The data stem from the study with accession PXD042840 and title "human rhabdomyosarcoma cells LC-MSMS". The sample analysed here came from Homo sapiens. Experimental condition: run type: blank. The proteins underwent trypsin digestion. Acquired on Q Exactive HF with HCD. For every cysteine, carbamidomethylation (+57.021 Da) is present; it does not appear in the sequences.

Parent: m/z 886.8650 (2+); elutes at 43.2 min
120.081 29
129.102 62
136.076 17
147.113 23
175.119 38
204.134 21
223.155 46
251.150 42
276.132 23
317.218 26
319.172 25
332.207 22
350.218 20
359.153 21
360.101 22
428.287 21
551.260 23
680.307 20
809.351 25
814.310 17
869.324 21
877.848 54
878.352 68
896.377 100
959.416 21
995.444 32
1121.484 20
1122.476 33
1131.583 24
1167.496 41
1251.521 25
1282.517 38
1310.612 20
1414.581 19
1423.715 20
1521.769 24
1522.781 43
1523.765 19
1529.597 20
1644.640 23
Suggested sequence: no peptide assigned